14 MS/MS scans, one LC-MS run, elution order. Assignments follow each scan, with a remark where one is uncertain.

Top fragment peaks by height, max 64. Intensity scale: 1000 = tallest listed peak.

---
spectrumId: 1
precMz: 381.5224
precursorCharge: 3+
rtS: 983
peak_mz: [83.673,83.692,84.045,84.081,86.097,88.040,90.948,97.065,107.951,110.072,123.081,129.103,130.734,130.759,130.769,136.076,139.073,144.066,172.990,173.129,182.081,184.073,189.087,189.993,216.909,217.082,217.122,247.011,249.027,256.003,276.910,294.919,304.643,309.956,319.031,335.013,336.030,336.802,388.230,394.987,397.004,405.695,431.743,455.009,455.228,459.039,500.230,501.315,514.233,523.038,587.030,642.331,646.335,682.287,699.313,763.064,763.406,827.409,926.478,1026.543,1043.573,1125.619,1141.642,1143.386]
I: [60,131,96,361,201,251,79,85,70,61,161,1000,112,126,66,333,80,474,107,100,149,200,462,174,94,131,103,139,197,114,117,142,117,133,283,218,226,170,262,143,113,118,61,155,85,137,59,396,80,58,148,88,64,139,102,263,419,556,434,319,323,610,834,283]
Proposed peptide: DTVKQM(+15.99)NKY, highly likely, 95%
Modified residues: oxidation on M6 | Measured neutral mass: 1141.545 Da
Annotation:
y1 182.081
y5 699.313
y6 827.409
y7 926.478
b2 217.082
y5-NH3 682.287
y6-CH4SO 763.406
y6-NH3^2 405.695
y7-NH3^2 455.228
a1 88.040
a2 189.087
Q-NH3 immonium 84.045
K-NH3 immonium 84.081
Y immonium 136.076

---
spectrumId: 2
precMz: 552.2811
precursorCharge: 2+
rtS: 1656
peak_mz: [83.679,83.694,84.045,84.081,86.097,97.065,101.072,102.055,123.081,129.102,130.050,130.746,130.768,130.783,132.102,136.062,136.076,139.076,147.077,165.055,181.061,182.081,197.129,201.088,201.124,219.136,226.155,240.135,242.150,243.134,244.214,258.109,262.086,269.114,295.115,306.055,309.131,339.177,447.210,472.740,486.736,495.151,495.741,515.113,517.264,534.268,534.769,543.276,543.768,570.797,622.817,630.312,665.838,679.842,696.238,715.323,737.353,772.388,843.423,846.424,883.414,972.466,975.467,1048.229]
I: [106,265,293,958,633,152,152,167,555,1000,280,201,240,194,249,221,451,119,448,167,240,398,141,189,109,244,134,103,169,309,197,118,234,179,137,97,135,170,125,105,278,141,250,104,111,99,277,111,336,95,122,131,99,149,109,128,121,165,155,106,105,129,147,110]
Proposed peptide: KEDEKAAAEI, more likely than not, 80% / KEQEEKAEI, less likely, 15%
The fragments do not clearly separate these candidates.
Measured neutral mass: 1102.548 Da
Annotation for the leading candidate:
y1 132.102
y8 846.424
y9 975.467
b5 630.312
b7 772.388
b8 843.423
b9 972.466
b9^2 486.736
y2-H2O 243.134
b2-H2O 240.135
precursor-H2O^2 543.276
precursor-NH3^2 543.768
E-H2O immonium 84.045
K-NH3 immonium 84.081
L/I immonium 86.097
E immonium 102.055

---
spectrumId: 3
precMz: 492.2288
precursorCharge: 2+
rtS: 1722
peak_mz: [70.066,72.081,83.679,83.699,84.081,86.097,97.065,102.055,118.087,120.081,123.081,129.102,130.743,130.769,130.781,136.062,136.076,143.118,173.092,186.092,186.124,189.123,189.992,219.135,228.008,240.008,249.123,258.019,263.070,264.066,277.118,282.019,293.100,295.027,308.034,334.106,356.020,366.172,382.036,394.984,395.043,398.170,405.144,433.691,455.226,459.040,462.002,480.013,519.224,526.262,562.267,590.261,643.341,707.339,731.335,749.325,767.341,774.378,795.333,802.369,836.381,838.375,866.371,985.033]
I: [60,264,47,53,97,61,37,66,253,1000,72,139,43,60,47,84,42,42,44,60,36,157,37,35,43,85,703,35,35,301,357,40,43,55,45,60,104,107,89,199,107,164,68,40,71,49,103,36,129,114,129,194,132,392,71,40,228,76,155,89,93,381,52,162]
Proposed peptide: FEGKDM(+15.99)AAV, almost certain, 98%
Modified residues: oxidation on M6 | Protein: Transgelin (TAGLN, Q01995) | Protein positions: 118-126 | Measured neutral mass: 982.443 Da
Annotation:
y1 118.087
y2 189.123
y7 707.339
y8 836.381
b2 277.118
b7 795.333
b7^2 398.170
b8 866.371
b8^2 433.691
y7-CH4SO 643.341
b7-CH4SO 731.335
b8-CH4SO 802.369
a2 249.123
a7 767.341
a8 838.375
internal GK 186.124
internal DM(+15.99) 263.070
internal DM(+15.99)A 334.106
internal DM(+15.99)AA 405.144
V immonium 72.081
K-NH3 immonium 84.081
E immonium 102.055
F immonium 120.081

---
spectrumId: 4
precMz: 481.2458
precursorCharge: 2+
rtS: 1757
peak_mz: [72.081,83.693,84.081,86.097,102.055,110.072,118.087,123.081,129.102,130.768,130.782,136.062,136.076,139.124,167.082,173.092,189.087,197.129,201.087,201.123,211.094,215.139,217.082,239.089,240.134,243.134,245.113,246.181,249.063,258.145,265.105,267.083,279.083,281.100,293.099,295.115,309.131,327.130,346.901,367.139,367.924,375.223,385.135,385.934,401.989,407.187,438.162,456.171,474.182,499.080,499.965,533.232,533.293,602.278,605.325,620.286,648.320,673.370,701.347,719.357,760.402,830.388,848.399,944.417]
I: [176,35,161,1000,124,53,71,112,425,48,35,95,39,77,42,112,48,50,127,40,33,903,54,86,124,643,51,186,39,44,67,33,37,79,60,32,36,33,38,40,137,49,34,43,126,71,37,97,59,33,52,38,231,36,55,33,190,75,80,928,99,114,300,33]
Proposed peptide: LEADGTEKV, almost certain, 98%
Modified residues: none | Protein: Exocyst complex component 2 (EXOC2, Q96KP1) | Protein positions: 226-234 | Measured neutral mass: 960.477 Da
Annotation:
y1 118.087
y2 246.181
y3 375.223
y5 533.293
y6 648.320
y7 719.357
y8 848.399
b2 243.134
y5-H2O^2 258.145
y7-H2O 701.347
y8-H2O 830.388
a2 215.139
internal EA-CO 173.092
internal EA 201.087
V immonium 72.081
K-NH3 immonium 84.081
L/I immonium 86.097
E immonium 102.055

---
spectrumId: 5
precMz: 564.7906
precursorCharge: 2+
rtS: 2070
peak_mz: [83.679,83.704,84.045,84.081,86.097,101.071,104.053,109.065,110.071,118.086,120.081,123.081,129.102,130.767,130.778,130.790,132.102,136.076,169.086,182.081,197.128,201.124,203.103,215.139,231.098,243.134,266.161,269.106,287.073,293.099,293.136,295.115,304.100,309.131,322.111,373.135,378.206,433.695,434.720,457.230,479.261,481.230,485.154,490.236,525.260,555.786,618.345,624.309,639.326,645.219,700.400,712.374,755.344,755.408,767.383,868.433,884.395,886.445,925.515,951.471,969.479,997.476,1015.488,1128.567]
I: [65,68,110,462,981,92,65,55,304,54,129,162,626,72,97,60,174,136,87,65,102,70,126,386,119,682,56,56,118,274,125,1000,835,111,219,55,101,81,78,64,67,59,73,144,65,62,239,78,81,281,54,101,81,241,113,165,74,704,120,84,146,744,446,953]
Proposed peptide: IEMHKQTEI, almost certain, 99%
Modified residues: none | Measured neutral mass: 1127.567 Da
Annotation:
y1 132.102
y5 618.345
y6 755.408
y6^2 378.206
y7 886.445
y8 1015.488
b2 243.134
b5 639.326
b6 767.383
b7 868.433
b7^2 434.720
b8 997.476
b8-H2O^2 490.236
a2 215.139
a8 969.479
precursor-H2O^2 555.786
precursor 1128.567
internal TE-CO 203.103
internal TE 231.098
internal HK 266.161
internal MH 269.106
internal MHKQ 525.260
E-H2O immonium 84.045
K-NH3 immonium 84.081
L/I immonium 86.097
Q immonium 101.071
M immonium 104.053
H immonium 110.071

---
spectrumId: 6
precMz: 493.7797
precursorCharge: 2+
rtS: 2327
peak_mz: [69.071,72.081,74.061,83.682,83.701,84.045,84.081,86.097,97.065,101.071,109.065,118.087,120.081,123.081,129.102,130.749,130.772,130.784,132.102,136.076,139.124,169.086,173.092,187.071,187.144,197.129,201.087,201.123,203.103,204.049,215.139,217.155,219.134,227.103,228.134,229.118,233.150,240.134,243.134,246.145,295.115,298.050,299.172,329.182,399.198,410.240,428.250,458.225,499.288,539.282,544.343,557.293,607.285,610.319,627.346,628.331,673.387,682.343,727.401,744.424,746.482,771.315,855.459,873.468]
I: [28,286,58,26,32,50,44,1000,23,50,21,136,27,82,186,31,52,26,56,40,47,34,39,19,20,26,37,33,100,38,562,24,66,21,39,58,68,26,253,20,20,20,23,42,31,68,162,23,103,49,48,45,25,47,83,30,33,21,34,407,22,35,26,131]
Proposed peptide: IEAEKVAQV, almost certain, 99%
Modified residues: none | Protein: Erlin-2 (ERLIN2, O94905) | Protein positions: 216-224 | Measured neutral mass: 985.545 Da
Annotation:
y1 118.087
y2 246.145
y5 544.343
y6 673.387
y7 744.424
y8 873.468
b2 243.134
y2-H2O 228.134
y2-NH3 229.118
y3-H2O 299.172
y7-NH3 727.401
y8-H2O 855.459
a2 215.139
internal EA-CO 173.092
internal EA 201.087
internal AEK 329.182
internal AEKV 428.250
internal EAEK 458.225
V immonium 72.081
E-H2O immonium 84.045
K-NH3 immonium 84.081
L/I immonium 86.097
Q immonium 101.071

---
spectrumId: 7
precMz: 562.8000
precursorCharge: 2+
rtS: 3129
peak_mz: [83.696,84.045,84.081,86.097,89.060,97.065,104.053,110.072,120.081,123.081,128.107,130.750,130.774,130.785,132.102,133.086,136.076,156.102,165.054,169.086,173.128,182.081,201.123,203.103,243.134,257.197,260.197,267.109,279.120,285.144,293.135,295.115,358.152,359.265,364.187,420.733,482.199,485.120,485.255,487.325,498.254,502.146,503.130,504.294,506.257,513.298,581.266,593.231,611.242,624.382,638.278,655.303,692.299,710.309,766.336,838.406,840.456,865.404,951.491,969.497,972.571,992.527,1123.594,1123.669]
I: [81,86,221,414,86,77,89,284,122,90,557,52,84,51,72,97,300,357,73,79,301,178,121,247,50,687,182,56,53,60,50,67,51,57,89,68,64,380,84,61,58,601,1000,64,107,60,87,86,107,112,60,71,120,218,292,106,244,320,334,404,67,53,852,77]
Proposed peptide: EIEEHNIKI, highly likely, 90%
Modified residues: none | Protein: Septin-2 (SEPTIN2, Q15019) | Protein positions: 202-210 | Measured neutral mass: 1123.585 Da
Annotation:
y1 132.102
y2 260.197
y4 487.325
y5 624.382
b2 243.134
b5 638.278
b7 865.404
E-H2O immonium 84.045
K-NH3 immonium 84.081
L/I immonium 86.097
H immonium 110.072

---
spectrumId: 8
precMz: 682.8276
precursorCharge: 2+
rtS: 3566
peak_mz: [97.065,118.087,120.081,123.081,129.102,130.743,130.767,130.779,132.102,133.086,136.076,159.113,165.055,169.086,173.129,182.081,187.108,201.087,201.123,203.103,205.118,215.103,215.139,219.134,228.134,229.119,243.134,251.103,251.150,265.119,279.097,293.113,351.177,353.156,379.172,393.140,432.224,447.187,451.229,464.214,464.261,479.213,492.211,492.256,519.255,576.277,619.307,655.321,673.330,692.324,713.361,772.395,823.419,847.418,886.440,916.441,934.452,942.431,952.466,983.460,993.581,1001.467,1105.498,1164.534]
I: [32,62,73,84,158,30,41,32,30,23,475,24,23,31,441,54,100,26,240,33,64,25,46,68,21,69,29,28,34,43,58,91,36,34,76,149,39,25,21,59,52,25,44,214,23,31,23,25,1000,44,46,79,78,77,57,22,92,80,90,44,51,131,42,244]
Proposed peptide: SIYDNVPGSHLY, almost certain, 99%
Modified residues: none | Protein: StAR-related lipid transfer protein 13 (STARD13, Q9Y3M8) | Protein positions: 457-468 | Measured neutral mass: 1363.641 Da
Annotation:
y1 182.081
y3 432.224
y4 519.255
y5 576.277
y6 673.330
y7 772.395
y8 886.440
y9 1001.467
y10 1164.534
b2 201.123
b4 479.213
b6 692.324
y6-H2O 655.321
y9-H2O 983.460
a2 173.129
internal YD-CO 251.103
internal HL 251.150
internal YD 279.097
internal PGSH 379.172
internal YDN 393.140
internal YDNV 492.211
internal PGSHL 492.256
Y immonium 136.076

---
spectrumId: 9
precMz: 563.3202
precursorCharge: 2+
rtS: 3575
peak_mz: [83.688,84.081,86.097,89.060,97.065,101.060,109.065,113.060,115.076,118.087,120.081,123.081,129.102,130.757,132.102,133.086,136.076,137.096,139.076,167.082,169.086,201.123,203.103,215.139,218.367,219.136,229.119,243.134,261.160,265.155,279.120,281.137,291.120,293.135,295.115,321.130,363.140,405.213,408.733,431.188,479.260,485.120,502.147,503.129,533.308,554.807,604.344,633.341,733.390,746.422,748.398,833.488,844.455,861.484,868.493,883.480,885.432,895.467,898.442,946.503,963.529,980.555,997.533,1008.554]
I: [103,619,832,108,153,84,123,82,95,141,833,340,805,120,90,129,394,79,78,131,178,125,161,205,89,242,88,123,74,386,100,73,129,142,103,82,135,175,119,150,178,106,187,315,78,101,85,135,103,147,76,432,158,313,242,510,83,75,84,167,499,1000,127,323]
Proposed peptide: KEFKSQLFV, almost certain, 99%
Modified residues: none | Protein: Nardilysin (NRDC, O43847) | Protein positions: 849-857 | Measured neutral mass: 1124.626 Da
Annotation:
y1 118.087
y2 265.155
y7 868.493
y8 997.533
b3 405.213
b4 533.308
b6 748.398
b7 861.484
b8 1008.554
b7-NH3 844.455
a7 833.488
a8 980.555
precursor-NH3^2 554.807
K-NH3 immonium 84.081
L/I immonium 86.097
F immonium 120.081

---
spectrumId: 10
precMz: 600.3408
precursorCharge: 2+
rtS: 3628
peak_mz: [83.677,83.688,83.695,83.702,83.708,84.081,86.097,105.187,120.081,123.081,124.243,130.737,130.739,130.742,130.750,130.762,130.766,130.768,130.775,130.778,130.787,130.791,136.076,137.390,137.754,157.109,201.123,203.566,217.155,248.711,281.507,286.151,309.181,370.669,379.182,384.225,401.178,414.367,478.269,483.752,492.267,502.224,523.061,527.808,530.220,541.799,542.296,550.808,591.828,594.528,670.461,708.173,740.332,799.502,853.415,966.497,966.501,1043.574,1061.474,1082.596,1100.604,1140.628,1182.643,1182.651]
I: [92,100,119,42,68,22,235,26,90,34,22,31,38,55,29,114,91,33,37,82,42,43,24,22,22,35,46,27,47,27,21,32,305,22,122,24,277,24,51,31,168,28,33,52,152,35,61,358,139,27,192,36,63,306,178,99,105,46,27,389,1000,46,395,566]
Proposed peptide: REDEARLLVV, almost certain, 99%
Modified residues: none | Protein: Na(+)/H(+) exchange regulatory cofactor NHE-RF2 (NHERF2, Q15599) | Protein positions: 219-228 | Measured neutral mass: 1198.667 Da
Annotation:
y2 217.155
y6 670.461
y7 799.502
y9 1043.574
b2 286.151
b3 401.178
b4 530.220
b6^2 379.182
b8^2 492.267
b9 1082.596
b9^2 541.799
b6-NH3 740.332
b6-NH3^2 370.669
b7-NH3 853.415
b8-NH3 966.501
b8-NH3^2 483.752
a4 502.224
precursor-NH3^2 591.828
L/I immonium 86.097

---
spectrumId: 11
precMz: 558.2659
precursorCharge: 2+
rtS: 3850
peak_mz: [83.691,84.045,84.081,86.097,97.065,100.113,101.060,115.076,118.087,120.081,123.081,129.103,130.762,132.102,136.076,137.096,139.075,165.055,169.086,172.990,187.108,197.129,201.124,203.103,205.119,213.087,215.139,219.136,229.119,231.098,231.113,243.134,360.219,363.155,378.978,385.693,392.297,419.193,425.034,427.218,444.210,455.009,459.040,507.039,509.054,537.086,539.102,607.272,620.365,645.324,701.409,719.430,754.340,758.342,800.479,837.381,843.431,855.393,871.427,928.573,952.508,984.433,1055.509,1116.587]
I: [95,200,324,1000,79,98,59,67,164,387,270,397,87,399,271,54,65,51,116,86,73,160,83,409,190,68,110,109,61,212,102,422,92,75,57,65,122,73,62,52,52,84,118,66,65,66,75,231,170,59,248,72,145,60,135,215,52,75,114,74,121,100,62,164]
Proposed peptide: KEDAYFTEI, almost certain, 99%
Modified residues: none | Protein: Histone-lysine N-methyltransferase MECOM (MECOM, Q03112) | Protein positions: 1018-1026 | Measured neutral mass: 1114.517 Da
Annotation:
y1 132.102
b4 444.210
b5 607.272
b6 754.340
b7 855.393
b8 984.433
y2-H2O 243.134
b7-H2O 837.381
b7-H2O^2 419.193
E-H2O immonium 84.045
K-NH3 immonium 84.081
L/I immonium 86.097
F immonium 120.081
Y immonium 136.076

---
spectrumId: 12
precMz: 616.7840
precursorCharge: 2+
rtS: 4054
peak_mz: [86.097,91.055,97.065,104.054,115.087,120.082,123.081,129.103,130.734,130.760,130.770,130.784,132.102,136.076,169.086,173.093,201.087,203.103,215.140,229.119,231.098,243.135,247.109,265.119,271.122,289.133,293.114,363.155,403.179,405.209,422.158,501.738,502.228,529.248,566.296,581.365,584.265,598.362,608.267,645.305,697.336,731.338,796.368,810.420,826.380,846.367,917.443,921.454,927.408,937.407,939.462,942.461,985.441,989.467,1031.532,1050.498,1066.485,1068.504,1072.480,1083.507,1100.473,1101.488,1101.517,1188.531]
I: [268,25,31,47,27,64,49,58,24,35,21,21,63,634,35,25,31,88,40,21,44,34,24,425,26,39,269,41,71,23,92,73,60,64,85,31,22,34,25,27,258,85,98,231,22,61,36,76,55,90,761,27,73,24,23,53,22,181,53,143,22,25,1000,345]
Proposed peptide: TERDFFMRM, highly likely, 90%
Modified residues: none | Protein: Endothelial PAS domain-containing protein 1 (EPAS1, Q99814) | Protein positions: 164-172 | Measured neutral mass: 1231.553 Da
Annotation:
y4 584.265
y5 731.338
y6 846.367
y7^2 501.738
b2 231.098
b4 502.228
b6 796.368
b7 927.408
b8 1083.507
y2-NH3 289.133
y7-NH3 985.441
b8-NH3 1066.485
a2 203.103
precursor-NH3^2 608.267
M immonium 104.054
F immonium 120.082
Looks chimeric with: YEEIMRDYI [z=2] - y1 132.102, b2 293.114, b3 422.158, y4 566.296, y5 697.336, y6 810.420, b7 937.407, y7 939.462, y8 1068.504, b8 1100.473

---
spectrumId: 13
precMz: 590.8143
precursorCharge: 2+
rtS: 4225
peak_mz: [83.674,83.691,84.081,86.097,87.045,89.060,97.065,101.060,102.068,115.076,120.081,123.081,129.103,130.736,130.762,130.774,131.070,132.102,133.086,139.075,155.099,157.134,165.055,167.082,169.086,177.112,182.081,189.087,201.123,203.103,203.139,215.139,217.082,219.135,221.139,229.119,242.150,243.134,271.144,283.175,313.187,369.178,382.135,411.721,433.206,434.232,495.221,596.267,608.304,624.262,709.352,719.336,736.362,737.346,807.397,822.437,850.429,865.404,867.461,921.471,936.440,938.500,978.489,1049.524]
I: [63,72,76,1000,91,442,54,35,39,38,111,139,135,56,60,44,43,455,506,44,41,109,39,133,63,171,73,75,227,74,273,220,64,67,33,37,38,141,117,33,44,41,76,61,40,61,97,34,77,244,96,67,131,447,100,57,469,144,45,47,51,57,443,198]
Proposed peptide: LEDEHLLQAI, highly likely, 95%
Modified residues: none | Protein: Phosphatidylinositol-3,5-bisphosphate 3-phosphatase MTMR6 (MTMR6, Q9Y217) | Protein positions: 215-224 | Measured neutral mass: 1179.614 Da
Annotation:
y1 132.102
y2 203.139
y8 938.500
b2 243.134
b5 624.262
b6 737.346
b6^2 369.178
b7 850.429
b8 978.489
b9 1049.524
y3-H2O 313.187
y8-NH3 921.471
b6-H2O 719.336
a2 215.139
a5 596.267
a6 709.352
a7 822.437
internal LQ 242.150
internal DEH 382.135
internal DEHL 495.221
L/I immonium 86.097

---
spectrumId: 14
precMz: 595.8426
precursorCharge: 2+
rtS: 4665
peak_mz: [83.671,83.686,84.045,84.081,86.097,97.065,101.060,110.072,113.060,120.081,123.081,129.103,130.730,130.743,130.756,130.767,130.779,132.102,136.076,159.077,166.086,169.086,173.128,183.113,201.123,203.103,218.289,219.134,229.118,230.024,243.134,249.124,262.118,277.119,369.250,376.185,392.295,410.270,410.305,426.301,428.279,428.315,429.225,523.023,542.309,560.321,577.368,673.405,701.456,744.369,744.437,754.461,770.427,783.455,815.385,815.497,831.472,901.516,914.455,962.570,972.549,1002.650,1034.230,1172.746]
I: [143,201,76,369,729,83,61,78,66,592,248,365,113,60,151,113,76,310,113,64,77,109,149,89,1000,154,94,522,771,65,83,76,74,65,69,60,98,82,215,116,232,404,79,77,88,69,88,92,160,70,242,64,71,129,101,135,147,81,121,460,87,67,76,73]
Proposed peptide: VEFNGKLLASI, almost certain, 99%
Modified residues: none | Protein: DNA damage-binding protein 1 (DDB1, Q16531) | Protein positions: 874-884 | Measured neutral mass: 1189.671 Da
Annotation:
y1 132.102
y2 219.134
y7 701.456
y8 815.497
y9 962.570
b2 229.118
b3 376.185
b8 901.516
b9 972.549
b7-H2O 770.427
a2 201.123
internal AS 159.077
internal EF-CO 249.124
internal FN 262.118
internal EF 277.119
E-H2O immonium 84.045
K-NH3 immonium 84.081
L/I immonium 86.097
F immonium 120.081

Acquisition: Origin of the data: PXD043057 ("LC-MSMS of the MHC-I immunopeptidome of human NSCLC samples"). Material from Homo sapiens was analysed. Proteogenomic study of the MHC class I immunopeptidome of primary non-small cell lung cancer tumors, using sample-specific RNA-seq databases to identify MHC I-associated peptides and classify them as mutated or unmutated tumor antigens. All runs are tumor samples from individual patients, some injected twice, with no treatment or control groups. The sample: material: lung tumor tissue; clinical group: non-small cell lung carcinoma; extract: MHC class I immunoprecipitation (W6/32), eluted peptides. Was there a digestion step? No, the peptides were measured without protease treatment. Spectra from orbitrap.